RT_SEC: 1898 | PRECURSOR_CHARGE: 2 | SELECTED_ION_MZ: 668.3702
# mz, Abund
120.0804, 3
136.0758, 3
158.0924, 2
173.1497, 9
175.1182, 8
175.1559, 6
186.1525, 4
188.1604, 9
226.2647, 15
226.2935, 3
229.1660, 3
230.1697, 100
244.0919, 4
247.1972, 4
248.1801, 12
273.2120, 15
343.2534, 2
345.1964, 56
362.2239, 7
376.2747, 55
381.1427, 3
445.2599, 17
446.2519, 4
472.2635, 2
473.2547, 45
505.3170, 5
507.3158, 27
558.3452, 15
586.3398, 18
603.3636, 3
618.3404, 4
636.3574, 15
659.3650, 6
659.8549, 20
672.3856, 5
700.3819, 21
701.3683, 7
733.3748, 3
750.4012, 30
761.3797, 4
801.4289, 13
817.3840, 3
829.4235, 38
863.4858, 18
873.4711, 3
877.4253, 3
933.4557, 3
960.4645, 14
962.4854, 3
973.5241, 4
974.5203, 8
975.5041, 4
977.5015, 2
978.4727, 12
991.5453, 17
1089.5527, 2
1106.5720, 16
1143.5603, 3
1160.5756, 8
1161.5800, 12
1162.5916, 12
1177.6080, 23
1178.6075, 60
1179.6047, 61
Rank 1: [TMT6plex]-DQLNEMK[TMT6plex] (confidence 0.99)
Modified residues: a TMT 6/10/11-plex tag on the N-terminus and a TMT 6/10/11-plex tag on K7
Elemental formula: C51[13C]8H100N12[15N]2O18S
Precursor error: -0.8 ppm
Matched intensity: 60%
Bond coverage: 6 of 6
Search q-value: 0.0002
Protein's organism: Homo sapiens
Precursor neutral mass: 1334.726 Da
Annotation:
m/z 230.1697: cleaved tag
m/z 345.1964: b1+
m/z 376.2747: y1+
m/z 473.2547: b2+
m/z 829.4235: b5+
m/z 750.4012: y4+
m/z 507.3158: y2+
m/z 700.3819: b4+
m/z 659.8549: prec-NH3++
m/z 586.3398: b3+
m/z 863.4858: y5+
m/z 991.5453: y6+
m/z 445.2599: a2+
m/z 636.3574: y3+
m/z 558.3452: a3+
m/z 960.4645: b6+
m/z 801.4289: a5+
m/z 974.5203: y6-NH3+
m/z 659.3650: prec-H2O++
m/z 672.3856: a4+
m/z 973.5241: y6-H2O+
m/z 244.0919: internal-NE
m/z 733.3748: y4-NH3+

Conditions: organism=Homo sapiens. Sample conditions: strain: SaOS-2; material: osteosarcoma cells; tmt mix: MST4 overexpression and empty vector control, three replicates each. The sample was digested using trypsin. Which instrument and fragmentation? Orbitrap Fusion and HCD.